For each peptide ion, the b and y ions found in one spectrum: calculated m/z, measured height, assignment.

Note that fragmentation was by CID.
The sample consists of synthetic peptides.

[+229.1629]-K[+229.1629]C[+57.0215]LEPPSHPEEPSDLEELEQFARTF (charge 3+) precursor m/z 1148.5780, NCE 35
423.235 [1] = y3
430.775 [1] = b3^2
494.272 [2] = y4
495.296 [10] = b4^2
543.823 [8] = b5^2
587.428 [6] = b1
592.349 [2] = b6^2
635.865 [7] = b7^2
641.341 [3] = y5
704.395 [27] = b8^2
747.459 [4] = b2
752.921 [3] = b9^2
769.399 [9] = y6
817.442 [17] = b10^2
841.407 [2] = y14^2
860.543 [9] = b3
881.964 [37] = b11^2
898.442 [7] = y7
930.490 [2] = b12^2
974.006 [1] = b13^2
989.585 [100] = b4
1011.526 [11] = y8
1018.976 [17] = y17^2
1031.519 [34] = b14^2
1086.638 [5] = b5
1087.505 [11] = y18^2
1088.061 [4] = b15^2
1131.021 [2] = y19^2
1179.548 [3] = y20^2
1217.104 [7] = b17^2
1228.074 [86] = y21^2
1269.611 [7] = y10
1270.723 [10] = b7
1273.646 [5] = b18^2
1338.167 [10] = b19^2
1382.695 [28] = y11
1402.197 [1] = b20^2
1407.782 [22] = b8
1475.731 [3] = b21^2
1497.722 [3] = y12
1511.249 [1] = b22^2
1584.754 [2] = y13
1681.807 [29] = y14
1762.920 [1] = b11
1810.849 [6] = y15
1939.892 [2] = y16

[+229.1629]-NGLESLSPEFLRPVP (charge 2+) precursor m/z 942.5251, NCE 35
344.213 [7] = b1
401.235 [13] = b2
429.248 [2] = y7^2
468.293 [3] = y4
477.774 [1] = y8^2
514.319 [17] = b3
577.832 [3] = y10^2
581.377 [3] = y5
643.361 [32] = b4
685.869 [2] = y12^2
728.445 [37] = y6
730.393 [25] = b5
742.411 [1] = y13^2
770.922 [2] = y14^2
786.933 [76] = b12^2
835.459 [13] = b13^2
843.477 [39] = b6
857.488 [21] = y7
884.993 [100] = b14^2
930.509 [20] = b7
954.541 [25] = y8
1041.573 [35] = y9
1154.657 [13] = y10
1156.605 [18] = b9
1241.689 [33] = y11
1303.673 [7] = b10
1370.731 [16] = y12
1416.757 [8] = b11
1483.816 [5] = y13
1540.837 [6] = y14
1572.858 [4] = b12

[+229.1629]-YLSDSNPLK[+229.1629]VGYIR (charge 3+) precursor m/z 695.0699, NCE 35
288.203 [1] = y2
393.234 [11] = b1
451.266 [2] = y3
482.811 [3] = y6^2
506.318 [9] = b2
508.288 [8] = y4
539.353 [2] = y7^2
587.879 [44] = y8^2
593.350 [9] = b3
607.356 [11] = y5
644.901 [9] = y9^2
688.417 [65] = y10^2
708.377 [66] = b4
738.927 [35] = b9^2
745.930 [6] = y11^2
788.461 [18] = b10^2
789.446 [10] = y12^2
795.409 [5] = b5
816.972 [13] = b11^2
845.988 [15] = y13^2
898.503 [27] = b12^2
909.452 [19] = b6
955.045 [21] = b13^2
964.614 [100] = y6
1077.698 [1] = y7
1119.588 [2] = b8
1174.751 [4] = y8

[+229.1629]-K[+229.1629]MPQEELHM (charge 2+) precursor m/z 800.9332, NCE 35
287.117 [9] = y2
400.201 [3] = y3
472.294 [3] = b4^2
529.244 [3] = y4
536.815 [12] = b5^2
587.428 [24] = b1
601.336 [53] = b6^2
658.286 [88] = y5
718.469 [44] = b2
726.408 [100] = b8^2
786.345 [9] = y6
883.398 [12] = y7
943.580 [6] = b4
1014.438 [6] = y8
1072.623 [12] = b5
1201.665 [18] = b6
1314.749 [29] = b7

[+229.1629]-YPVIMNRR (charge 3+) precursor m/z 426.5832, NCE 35
175.119 [27] = y1
223.135 [2] = y3^2
288.655 [13] = y4^2
331.220 [2] = y2
345.197 [12] = y5^2
393.234 [68] = b1
394.732 [16] = y6^2
443.258 [41] = y7^2
445.263 [17] = y3
490.286 [14] = b2
552.315 [48] = b7^2
576.303 [21] = y4
589.355 [100] = b3
689.388 [5] = y5
702.439 [30] = b4
833.479 [3] = b5
947.522 [3] = b6

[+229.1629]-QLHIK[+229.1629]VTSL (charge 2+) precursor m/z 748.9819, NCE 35
358.229 [40] = b1
471.313 [34] = b2
513.829 [3] = y7^2
539.860 [59] = b5^2
570.371 [7] = y8^2
589.395 [100] = b6^2
608.372 [38] = b3
639.919 [73] = b7^2
683.435 [75] = b8^2
721.456 [37] = b4
776.508 [52] = y5
889.592 [28] = y6
1026.651 [47] = y7
1078.714 [1] = b5
1139.735 [28] = y8

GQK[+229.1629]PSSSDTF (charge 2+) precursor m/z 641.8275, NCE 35
267.134 [6] = y2
364.219 [2] = b5^2
407.735 [1] = b6^2
451.251 [4] = b7^2
469.193 [1] = y4
508.764 [11] = b8^2
543.345 [82] = b3
549.287 [17] = y8^2
556.225 [2] = y5
559.288 [100] = b9^2
613.317 [1] = y9^2
727.430 [6] = b5
740.310 [70] = y7
814.462 [7] = b6
901.494 [5] = b7
1016.521 [10] = b8
1097.568 [4] = y8

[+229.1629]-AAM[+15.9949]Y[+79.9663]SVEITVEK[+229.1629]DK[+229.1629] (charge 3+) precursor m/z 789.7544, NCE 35
301.207 [11] = b1
372.244 [16] = b2
376.276 [75] = y1
424.784 [19] = y3^2
489.305 [19] = y4^2
491.303 [11] = y2
519.280 [4] = b3
589.363 [24] = y6^2
645.905 [38] = y7^2
710.427 [21] = y8^2
759.961 [40] = y9^2
803.477 [11] = y10^2
848.561 [17] = y3
849.342 [7] = b5
924.992 [9] = y11^2
938.980 [8] = b12^2
948.410 [7] = b6
977.603 [16] = y4
996.494 [100] = b13^2
998.509 [11] = y12^2
1034.028 [24] = y13^2
1076.672 [11] = y5
1077.453 [18] = b7
1177.719 [9] = y6
1190.537 [4] = b8
1290.803 [3] = y7
1291.584 [2] = b9
1390.653 [6] = b10
1419.846 [3] = y8
1519.695 [4] = b11

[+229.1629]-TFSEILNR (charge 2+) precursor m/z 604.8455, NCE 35
175.119 [9] = y1
289.162 [4] = y2
331.218 [19] = b1
402.246 [9] = y3
439.740 [1] = y7^2
478.286 [14] = b2
515.330 [79] = y4
565.318 [24] = b3
644.373 [6] = y5
694.361 [100] = b4
731.405 [25] = y6
807.445 [81] = b5
878.473 [45] = y7
920.529 [54] = b6
1034.572 [40] = b7

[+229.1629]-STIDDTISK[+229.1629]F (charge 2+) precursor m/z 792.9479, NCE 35
317.202 [8] = b1
418.250 [11] = b2
523.344 [13] = y2
531.334 [12] = b3
610.376 [29] = y3
646.361 [80] = b4
710.408 [45] = b9^2
723.460 [14] = y4
761.388 [100] = b5
824.508 [79] = y5
862.436 [12] = b6
939.535 [64] = y6
975.520 [14] = b7
1054.562 [21] = y7
1062.552 [6] = b8
1167.646 [10] = y8
1268.694 [11] = y9

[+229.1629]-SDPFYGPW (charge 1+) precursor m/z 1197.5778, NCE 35
359.171 [2] = y3
432.229 [76] = b2
522.235 [5] = y4
529.282 [3] = b3
676.350 [30] = b4
766.356 [40] = y6
839.414 [81] = b5
881.383 [7] = y7
896.435 [77] = b6
993.488 [100] = b7